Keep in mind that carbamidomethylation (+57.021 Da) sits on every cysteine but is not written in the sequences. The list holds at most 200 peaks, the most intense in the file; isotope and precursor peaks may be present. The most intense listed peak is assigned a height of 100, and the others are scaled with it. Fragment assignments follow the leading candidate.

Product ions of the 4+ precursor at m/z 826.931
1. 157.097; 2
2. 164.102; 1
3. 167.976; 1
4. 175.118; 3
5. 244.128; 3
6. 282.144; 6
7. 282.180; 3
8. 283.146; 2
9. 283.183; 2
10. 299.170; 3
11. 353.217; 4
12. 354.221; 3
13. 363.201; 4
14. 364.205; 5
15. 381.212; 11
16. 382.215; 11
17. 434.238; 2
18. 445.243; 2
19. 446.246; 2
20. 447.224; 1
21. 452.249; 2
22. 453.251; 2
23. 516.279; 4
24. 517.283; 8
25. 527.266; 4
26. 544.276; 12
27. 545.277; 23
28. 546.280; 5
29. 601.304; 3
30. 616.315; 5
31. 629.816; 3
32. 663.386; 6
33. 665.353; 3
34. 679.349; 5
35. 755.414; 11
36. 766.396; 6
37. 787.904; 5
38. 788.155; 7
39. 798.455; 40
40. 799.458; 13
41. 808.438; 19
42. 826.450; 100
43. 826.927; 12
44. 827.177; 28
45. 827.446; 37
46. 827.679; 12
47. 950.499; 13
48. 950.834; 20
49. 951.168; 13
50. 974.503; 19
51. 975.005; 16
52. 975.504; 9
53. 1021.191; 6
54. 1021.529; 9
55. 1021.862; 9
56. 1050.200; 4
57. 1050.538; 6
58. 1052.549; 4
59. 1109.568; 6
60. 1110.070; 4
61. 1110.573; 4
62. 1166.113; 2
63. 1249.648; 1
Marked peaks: 827.177: precursor++++ M+1, 950.834: y(25)+++ M+1, 974.503: y(17)++, 975.005: y(17)++ M+1, 951.168: y(25)+++ M+2, 950.499: y(25)+++, 826.927: precursor++++, 382.215: int PQR, 1021.529: y(27)+++ M+1, 1021.862: y(27)+++ M+2, 975.504: y(17)++ M+2, 1050.538: y(28)+++ M+1, 1109.568: y(20)++, 1021.191: y(27)+++, 787.904: y(14)-NH3++, 679.349: b(13)++, 1050.200: y(28)+++, 1052.549: y(19)++, 1110.070: y(20)++ M+1, 1110.573: y(20)++ M+2, 601.304: b(11)++, 244.128: b(3), 629.816: b(12)++, 175.118: y(1), 157.097: b(2), 1166.113: y(21)++, 447.224: int EFVA, 1249.648: y(11)
Shortlist:
- GVSPDPQRHLNGVWGLGERPGVFIEFVADR (strong, 90%)
Mods: none; Formula: C149H226N44O42; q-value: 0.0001; From protein: Probable M18 family aminopeptidase 2 (apeB, I7FLC6); Location: 160-189; Taxon: Mycolicibacterium smegmatis; Precursor neutral mass: 3303.695 Da; Order taken from the database: G1-V2, P4-D5, P6-H9, W14-R19, P20-D29

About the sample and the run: Species sampled: Mycolicibacterium smegmatis. The sample: material: cells; genotype: ApeB-FLAG; treatment: anhydrotetracycline induction; dose: 10 ng/mL anhydrotetracycline; time: stationary phase (24 h); medium: Middlebrook 7H9 with 0.2% glycerol and 0.05% Tween 80; extract: anti-FLAG immunoprecipitation eluate. Cleavage enzyme: trypsin. Instrument: Orbitrap Fusion Lumos, HCD.